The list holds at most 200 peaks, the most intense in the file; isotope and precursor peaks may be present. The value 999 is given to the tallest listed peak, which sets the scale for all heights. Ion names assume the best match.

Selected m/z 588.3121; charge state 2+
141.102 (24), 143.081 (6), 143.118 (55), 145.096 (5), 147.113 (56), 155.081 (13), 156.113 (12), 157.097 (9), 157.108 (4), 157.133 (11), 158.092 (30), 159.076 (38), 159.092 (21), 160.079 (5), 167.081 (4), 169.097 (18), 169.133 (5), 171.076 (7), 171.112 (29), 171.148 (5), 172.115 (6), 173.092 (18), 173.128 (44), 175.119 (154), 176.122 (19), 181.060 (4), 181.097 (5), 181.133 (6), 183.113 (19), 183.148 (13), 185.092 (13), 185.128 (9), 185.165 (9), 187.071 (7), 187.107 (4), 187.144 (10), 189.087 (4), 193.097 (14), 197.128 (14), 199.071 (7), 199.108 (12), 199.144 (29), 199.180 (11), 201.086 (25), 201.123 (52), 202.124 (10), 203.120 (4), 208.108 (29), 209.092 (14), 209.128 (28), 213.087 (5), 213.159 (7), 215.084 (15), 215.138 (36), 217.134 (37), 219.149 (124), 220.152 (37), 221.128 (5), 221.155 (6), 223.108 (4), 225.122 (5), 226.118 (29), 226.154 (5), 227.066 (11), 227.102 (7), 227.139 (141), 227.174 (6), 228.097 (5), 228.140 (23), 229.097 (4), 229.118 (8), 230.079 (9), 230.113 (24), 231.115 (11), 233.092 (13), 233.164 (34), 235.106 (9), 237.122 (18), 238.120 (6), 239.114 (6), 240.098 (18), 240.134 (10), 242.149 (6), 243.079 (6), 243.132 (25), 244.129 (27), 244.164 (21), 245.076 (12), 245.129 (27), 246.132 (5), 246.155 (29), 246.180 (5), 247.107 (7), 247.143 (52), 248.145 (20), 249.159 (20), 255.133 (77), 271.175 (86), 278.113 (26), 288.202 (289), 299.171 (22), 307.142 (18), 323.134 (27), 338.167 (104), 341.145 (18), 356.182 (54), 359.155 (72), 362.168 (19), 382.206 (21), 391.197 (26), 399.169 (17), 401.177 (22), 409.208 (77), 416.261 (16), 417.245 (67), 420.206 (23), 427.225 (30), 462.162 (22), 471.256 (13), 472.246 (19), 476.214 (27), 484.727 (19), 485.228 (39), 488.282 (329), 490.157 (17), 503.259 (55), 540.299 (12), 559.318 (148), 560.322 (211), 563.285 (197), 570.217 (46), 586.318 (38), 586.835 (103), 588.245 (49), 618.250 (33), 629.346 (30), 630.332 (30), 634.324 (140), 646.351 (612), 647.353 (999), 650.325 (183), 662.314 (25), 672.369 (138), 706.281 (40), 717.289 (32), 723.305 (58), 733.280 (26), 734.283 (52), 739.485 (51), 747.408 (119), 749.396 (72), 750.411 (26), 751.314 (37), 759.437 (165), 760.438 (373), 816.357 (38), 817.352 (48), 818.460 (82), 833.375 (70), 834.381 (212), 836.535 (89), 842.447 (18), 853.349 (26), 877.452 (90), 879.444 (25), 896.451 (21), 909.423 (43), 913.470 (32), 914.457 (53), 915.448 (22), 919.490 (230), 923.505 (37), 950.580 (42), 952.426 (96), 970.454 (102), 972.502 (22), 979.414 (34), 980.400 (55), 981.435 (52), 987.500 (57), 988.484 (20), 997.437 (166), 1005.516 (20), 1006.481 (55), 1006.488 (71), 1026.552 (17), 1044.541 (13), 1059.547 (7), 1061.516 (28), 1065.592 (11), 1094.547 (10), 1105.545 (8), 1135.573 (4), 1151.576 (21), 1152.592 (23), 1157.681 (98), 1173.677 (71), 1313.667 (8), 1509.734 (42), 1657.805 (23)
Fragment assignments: 175.119: y1 +R, 246.155: y2 +A, 503.259: y5 +GAE, 650.325: y6 +F, 749.396: y7 +V, 877.452: y8 +Q, 1005.516: y9 +Q, 171.112: b2 +GI, 299.171: b3 +Q, 427.225: b4 +Q, 157.108: y1-H2O, 158.092: y1-NH3, 987.500: y9-H2O, 988.484: y9-NH3, 143.118: a2, 271.175: a3, 172.115: b2 13C, 176.122: y1 13C
Assignment: GIQQVFGAEAR
ID confidence: fairly high
PTMs: none; Theoretical neutral mass: 1174.6095 Da; Precursor error: +0.1 ppm; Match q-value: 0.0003; Taxon: Homo sapiens; Measured neutral mass: 1174.610 Da; Order not shown by the fragments: G1-I2, G7-E9

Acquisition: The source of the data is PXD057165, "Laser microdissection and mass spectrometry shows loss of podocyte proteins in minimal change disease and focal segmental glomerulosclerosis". The sample was sourced from Homo sapiens. FFPE kidney sections on PEN slides, deparaffinized; glomeruli laser-microdissected; proteins extracted by heating at 98°C in Tris/zwittergent, reduced with TCEP, alkylated with iodoacetamide, digested with trypsin/LysC; label-free LC-MS/MS on Q Exactive. Conditions of this sample: material: kidney glomeruli (laser-microdissected, FFPE biopsy); clinical group: membranous nephropathy. Protease: trypsin. The data come from Q Exactive.